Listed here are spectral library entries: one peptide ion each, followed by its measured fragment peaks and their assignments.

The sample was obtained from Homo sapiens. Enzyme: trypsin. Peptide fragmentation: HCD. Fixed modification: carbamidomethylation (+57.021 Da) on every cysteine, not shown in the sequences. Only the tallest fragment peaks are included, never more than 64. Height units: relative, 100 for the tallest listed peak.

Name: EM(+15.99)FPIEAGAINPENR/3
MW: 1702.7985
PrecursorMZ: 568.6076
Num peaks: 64
120.081 9 F immonium
129.103 4
157.134 4
167.082 3
175.120 9 y1
183.150 14 internal PI-28
195.077 4
200.104 3 internal AGA
211.145 5 internal PI
228.135 8 internal IN
244.167 3
258.133 16 y4^2
259.075 14 b2-18
272.135 4 y2-17
277.087 6 b2
289.163 21 y2
298.128 8
303.652 2
315.154 6 y5^2
340.188 14 internal PIE
382.171 8
406.144 8 b3-18
408.687 3
411.225 8 internal PIEA
417.690 12
418.198 7
420.159 3
424.154 7 b3
446.201 11
468.246 5 internal PIEAG
487.257 5 internal FPIE
498.231 10 y4-17
503.198 4 b4-18
515.259 100 y4
521.210 3 b4
536.286 6
539.283 5 internal PIEAGA
588.292 6
611.295 3 y5-18
612.279 10 y5-17
616.280 9 b5-18
629.302 90 y5
634.290 8 b5
636.856 5
640.271 20
647.861 4
674.895 2
680.374 5
742.387 30 y6
745.315 5
753.357 4
763.336 18 b6
793.458 3
813.424 8 y7
870.443 16 y8
873.379 5 b8-18
877.446 3
891.394 16 b8
898.433 3 b9-64
934.435 4 a9
941.486 7 y9
944.424 4 b9-18
962.429 19 b9
1070.527 5 y10
Match probability: 99%

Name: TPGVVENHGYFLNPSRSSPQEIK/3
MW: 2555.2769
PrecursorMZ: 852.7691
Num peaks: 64
110.072 13 H immonium
120.082 15 F immonium
129.103 48 y1-18
130.087 37 y1-17
136.076 13 Y immonium
147.113 54 y1
155.082 18 internal PG
171.113 37 a2
199.108 29 b2
226.119 14 internal PQ
254.149 25 internal PGV
256.130 44 b3
260.198 52 y2
327.202 34 a4
355.199 29 b4
436.257 14 b5-18
446.221 7 b9^2
558.339 14
559.803 13
595.395 13
614.353 15 y5
621.822 10 y11^2
724.375 11
735.038 14
768.059 7
770.419 26 y7-18
786.736 24 y21^3
787.069 56 y21^3+i
813.417 17
819.085 46 y22^3
819.419 100 y22^3+i
826.748 13
838.096 13
844.445 17
846.763 30 p-18^3
847.095 62 p-17^3
861.944 34 y15^2
869.408 7
885.444 13
930.474 16 y16^2
963.465 15 b18-17^2
971.970 16 b18^2
972.472 22 b18^2+i
979.472 7
986.498 14
987.492 33 y17^2
987.994 46 y17^2+i
1043.510 13 y18-17^2
1052.016 42 y18^2
1084.526 16 b20^2
1093.535 17
1098.523 17
1099.557 18
1101.553 51 y19^2
1102.054 90 y19^2+i
1107.042 13
1128.598 17 y10
1149.047 27 b21^2
1149.555 45 b21^2+i
1151.577 12
1179.601 26 y21^2
1180.102 43 y21^2+i
1205.607 12 b22^2
1242.630 15 y11
Match probability: 99%